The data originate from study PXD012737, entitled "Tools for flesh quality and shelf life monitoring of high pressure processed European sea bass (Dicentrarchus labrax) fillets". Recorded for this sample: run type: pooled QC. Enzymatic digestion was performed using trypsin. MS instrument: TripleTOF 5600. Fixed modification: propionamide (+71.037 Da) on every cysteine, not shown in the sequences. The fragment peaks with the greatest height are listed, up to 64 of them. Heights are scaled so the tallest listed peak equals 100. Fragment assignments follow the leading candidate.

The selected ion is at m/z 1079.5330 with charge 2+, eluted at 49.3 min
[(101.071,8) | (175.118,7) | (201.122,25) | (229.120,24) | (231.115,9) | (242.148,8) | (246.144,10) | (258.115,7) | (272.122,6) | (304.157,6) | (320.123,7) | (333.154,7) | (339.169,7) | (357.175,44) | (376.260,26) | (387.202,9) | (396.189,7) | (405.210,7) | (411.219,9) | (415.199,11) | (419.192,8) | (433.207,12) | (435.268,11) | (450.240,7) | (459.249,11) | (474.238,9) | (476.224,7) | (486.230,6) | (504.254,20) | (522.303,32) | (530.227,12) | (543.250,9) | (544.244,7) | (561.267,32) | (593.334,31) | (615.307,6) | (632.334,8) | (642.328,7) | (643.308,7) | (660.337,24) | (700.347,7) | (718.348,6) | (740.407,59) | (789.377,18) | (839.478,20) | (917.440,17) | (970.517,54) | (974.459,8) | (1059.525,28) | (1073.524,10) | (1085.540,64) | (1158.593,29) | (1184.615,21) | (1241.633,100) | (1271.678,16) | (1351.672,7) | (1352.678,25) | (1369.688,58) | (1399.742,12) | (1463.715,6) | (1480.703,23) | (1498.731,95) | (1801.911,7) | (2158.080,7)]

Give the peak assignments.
[(175.118, "y_1"), (435.268, "y_3"), (522.303, "y_4"), (593.334, "y_5"), (740.407, "y_6"), (839.478, "y_7"), (970.517, "y_8"), (1085.540, "y_9"), (1184.615, "y_10"), (1241.633, "y_11"), (1369.688, "y_12"), (1498.731, "y_13"), (1801.911, "y_16"), (229.120, "b_2"), (357.175, "b_3"), (504.254, "b_4"), (561.267, "b_5"), (660.337, "b_6"), (789.377, "b_7"), (917.440, "b_8"), (974.459, "b_9"), (1073.524, "b_10"), (1351.672, "y_12-H2O"), (1352.678, "y_12-NH3"), (1480.703, "y_13-H2O"), (339.169, "b_3-H2O"), (486.230, "b_4-H2O"), (543.250, "b_5-H2O"), (544.244, "b_5-NH3"), (642.328, "b_6-H2O"), (643.308, "b_6-NH3"), (201.122, "a_2"), (231.115, "MV internal"), (242.148, "LQ internal"), (272.122, "GVD internal"), (333.154, "QFG internal"), (405.210, "VFAS internal"), (433.207, "FGVE internal"), (101.071, "imm Q")]

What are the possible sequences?
DLQFGVEQGVDMVFASFIR (99%)